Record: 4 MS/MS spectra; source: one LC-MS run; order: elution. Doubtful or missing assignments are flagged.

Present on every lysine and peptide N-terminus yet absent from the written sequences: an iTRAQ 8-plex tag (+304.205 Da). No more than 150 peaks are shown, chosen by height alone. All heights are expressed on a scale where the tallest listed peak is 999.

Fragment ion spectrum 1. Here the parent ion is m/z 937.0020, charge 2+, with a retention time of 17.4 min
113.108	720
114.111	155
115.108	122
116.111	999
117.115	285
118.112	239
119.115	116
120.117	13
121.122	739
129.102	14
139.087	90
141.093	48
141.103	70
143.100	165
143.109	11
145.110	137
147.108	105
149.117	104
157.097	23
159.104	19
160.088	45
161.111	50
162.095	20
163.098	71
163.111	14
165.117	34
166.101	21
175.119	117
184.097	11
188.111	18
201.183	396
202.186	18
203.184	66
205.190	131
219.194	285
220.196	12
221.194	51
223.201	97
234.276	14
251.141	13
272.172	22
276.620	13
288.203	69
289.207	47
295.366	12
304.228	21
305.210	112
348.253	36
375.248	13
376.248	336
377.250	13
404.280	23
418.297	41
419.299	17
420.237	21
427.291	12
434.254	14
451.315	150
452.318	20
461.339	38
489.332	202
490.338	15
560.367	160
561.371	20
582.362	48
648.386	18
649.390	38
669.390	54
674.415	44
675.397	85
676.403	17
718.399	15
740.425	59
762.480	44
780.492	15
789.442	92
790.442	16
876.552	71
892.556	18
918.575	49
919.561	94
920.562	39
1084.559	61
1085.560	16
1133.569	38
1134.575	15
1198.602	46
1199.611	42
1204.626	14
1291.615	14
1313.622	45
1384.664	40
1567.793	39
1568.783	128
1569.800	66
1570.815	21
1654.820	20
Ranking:
* ALAN(+0.98)NNTEASMK - 0.90
* ALANN(+0.98)NTEASMK - 0.05
Localization is not certain.
Marked peaks (first sequence): 113.11: reporter; 114.11: reporter; 115.11: reporter; 116.11: reporter; 117.12: reporter; 118.11: reporter; 119.12: reporter; 120.12: reporter; 121.12: reporter; 305.21: whole tag; 348.25: a1; 376.25: b1; 377.25: b1 13C; 451.32: y1; 452.32: y1 13C; 461.34: a2; 489.33: b2; 490.34: b2 13C; 560.37: b3; 561.37: b3 13C; 582.36: y2; 669.39: y3; 675.40: b4; 676.40: b4 13C; 740.43: y4; 789.44: b5; 790.44: b5 13C; 1084.56: y7; 1085.56: y7 13C; 1133.57: b8; 1134.58: b8 13C; 1198.60: y8; 1199.61: y8 13C; 1313.62: y9; 1384.66: y10

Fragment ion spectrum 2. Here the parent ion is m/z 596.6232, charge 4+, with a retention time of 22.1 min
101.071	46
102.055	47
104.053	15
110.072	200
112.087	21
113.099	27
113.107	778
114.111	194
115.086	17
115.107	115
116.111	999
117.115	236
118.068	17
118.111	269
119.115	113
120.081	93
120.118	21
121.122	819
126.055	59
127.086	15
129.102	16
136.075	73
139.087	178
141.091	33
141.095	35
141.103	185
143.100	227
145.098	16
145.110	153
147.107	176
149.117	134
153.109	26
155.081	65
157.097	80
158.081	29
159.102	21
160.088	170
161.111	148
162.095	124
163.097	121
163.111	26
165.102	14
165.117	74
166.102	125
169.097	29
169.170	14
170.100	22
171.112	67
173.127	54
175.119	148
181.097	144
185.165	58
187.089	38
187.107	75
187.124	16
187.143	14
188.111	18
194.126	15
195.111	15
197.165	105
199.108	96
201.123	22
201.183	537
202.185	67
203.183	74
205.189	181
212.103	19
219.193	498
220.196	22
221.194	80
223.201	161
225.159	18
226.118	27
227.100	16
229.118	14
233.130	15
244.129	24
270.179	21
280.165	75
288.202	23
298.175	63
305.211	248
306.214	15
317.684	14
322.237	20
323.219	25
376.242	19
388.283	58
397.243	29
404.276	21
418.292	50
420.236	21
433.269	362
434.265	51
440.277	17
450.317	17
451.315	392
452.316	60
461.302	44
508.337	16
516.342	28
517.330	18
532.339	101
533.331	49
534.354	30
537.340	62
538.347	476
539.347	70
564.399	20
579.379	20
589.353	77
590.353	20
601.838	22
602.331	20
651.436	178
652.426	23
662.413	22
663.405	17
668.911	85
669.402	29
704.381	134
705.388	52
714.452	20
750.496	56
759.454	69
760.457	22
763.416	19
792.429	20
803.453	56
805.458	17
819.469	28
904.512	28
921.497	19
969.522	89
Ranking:
* QVGN(+0.98)VTKPTVVISK - 0.99
Marked peaks: 101.07: imm(Q); 113.11: reporter; 114.11: reporter; 115.11: reporter; 116.11: reporter; 117.12: reporter; 118.11: reporter; 119.12: reporter; 120.12: reporter; 121.12: reporter; 280.17: int. PTV-H2O; 298.18: int. PTV; 305.21: whole tag; 306.21: whole tag 13C; 397.24: int. PTVV; 433.27: b1; 451.32: y1; 452.32: y1 13C; 532.34: b2; 538.35: y2; 539.35: y2 13C; 589.35: b3; 590.35: b3 13C; 651.44: y3; 668.91: b7++; 704.38: b4; 705.39: b4 13C; 750.50: y4; 759.45: b9-NH3++; 803.45: b5; 904.51: b6

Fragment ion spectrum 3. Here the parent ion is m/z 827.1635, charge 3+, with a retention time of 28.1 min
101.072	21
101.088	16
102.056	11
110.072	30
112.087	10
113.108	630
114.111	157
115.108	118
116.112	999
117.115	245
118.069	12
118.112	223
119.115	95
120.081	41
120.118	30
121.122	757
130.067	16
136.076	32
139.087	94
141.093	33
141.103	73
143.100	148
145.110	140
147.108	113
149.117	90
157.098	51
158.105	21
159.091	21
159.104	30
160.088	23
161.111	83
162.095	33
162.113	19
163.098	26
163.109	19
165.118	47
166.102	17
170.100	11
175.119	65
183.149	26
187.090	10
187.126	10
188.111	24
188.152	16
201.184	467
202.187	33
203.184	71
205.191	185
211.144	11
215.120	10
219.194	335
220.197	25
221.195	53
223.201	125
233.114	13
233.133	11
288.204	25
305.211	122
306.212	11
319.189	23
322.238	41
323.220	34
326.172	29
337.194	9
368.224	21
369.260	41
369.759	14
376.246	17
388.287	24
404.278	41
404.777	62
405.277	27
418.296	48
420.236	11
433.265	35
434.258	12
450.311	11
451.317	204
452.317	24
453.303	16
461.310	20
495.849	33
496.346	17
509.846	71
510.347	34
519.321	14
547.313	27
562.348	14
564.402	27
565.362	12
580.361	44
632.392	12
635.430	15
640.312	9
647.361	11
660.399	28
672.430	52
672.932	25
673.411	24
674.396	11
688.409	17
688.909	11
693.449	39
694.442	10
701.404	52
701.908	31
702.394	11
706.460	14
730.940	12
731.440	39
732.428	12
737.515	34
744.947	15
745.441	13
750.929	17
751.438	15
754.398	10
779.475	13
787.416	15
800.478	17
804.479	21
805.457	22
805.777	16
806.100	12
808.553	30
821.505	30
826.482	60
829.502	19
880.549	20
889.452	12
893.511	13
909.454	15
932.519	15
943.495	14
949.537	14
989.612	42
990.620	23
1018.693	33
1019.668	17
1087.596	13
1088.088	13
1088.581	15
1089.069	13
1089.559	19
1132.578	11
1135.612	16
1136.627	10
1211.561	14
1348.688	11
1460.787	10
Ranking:
* KAPIPLDWQQLEK picked at isotope +1 - 0.95
Marked peaks: 101.07: imm(Q); 102.06: imm(E); 113.11: reporter; 114.11: reporter; 115.11: reporter; 116.11: reporter; 117.12: reporter; 118.11: reporter; 119.12: reporter; 120.12: reporter; 121.12: reporter; 159.09: imm(W); 305.21: whole tag; 306.21: whole tag 13C; 369.26: b1++; 369.76: b1++ 13C; 404.78: b2++; 405.28: b2++ 13C; 451.32: y1; 452.32: y1 13C; 453.30: b3++; 509.85: b4++; 510.35: b4++ 13C; 562.35: y2-H2O; 580.36: y2; 672.43: b7++; 672.93: b7++ 13C; 693.45: y3; 737.52: b1; 804.48: y4-NH3; 808.55: b2; 821.51: y4; 829.50: b9++; 893.51: b10++; 932.52: y5-NH3; 1018.69: b4; 1460.79: y9

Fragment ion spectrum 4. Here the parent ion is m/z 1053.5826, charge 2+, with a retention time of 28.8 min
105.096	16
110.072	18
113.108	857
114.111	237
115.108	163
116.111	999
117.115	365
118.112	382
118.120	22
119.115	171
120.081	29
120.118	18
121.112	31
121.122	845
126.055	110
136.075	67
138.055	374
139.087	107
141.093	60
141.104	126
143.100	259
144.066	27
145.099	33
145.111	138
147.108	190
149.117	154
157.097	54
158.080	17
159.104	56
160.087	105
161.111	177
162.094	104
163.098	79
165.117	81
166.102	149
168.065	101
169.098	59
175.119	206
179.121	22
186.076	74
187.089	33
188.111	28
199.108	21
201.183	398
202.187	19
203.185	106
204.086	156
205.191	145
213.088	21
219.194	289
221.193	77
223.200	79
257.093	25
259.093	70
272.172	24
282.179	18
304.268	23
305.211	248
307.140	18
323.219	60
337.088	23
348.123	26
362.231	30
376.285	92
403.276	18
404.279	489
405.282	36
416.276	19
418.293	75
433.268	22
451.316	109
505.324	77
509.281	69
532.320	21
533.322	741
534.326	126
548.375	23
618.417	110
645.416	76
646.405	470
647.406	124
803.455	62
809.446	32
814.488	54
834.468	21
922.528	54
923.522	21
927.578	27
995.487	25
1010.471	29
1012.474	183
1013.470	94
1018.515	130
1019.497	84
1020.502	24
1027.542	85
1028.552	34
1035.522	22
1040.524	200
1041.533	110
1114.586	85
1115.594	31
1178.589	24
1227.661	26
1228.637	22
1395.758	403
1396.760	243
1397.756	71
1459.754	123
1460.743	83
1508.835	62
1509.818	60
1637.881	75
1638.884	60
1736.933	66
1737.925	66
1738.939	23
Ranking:
* VELPALSPTM(+15.99)QTGTIAR picked at isotope +1 - 0.40
* other - 0.60
Marked peaks: 113.11: reporter; 114.11: reporter; 115.11: reporter; 116.11: reporter; 117.12: reporter; 118.11: reporter; 118.12: reporter; 119.12: reporter; 120.12: reporter; 121.11: reporter; 121.12: reporter; 175.12: y1; 282.18: int. LPA; 305.21: whole tag; 376.29: a1; 404.28: b1; 405.28: b1 13C; 505.32: a2; 533.32: b2; 534.33: b2 13C; 618.42: a3; 646.41: b3; 647.41: b3 13C; 814.49: b5; 927.58: b6; 1114.59: y11-CH4SO; 1115.59: y11-CH4SO 13C; 1178.59: y11; 1227.66: y12-CH4SO; 1395.76: y14-CH4SO; 1396.76: y14-CH4SO 13C; 1397.76: y14-CH4SO 13C2; 1459.75: y14; 1508.84: y15-CH4SO; 1637.88: y16-CH4SO; 1638.88: y16-CH4SO 13C

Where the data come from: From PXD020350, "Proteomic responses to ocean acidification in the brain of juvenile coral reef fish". Sample source (organism): Acanthochromis polyacanthus. Experimental condition: material: whole brain; time: juvenile, 5 weeks old; extract: protein, tryptic peptides, SCX fractionated; mixed channels: control and elevated CO2 (short-term, long-term, inter-generational) for sensitive and tolerant parental phenotypes. Digestion: trypsin. Instrument of acquisition: Q Exactive HF.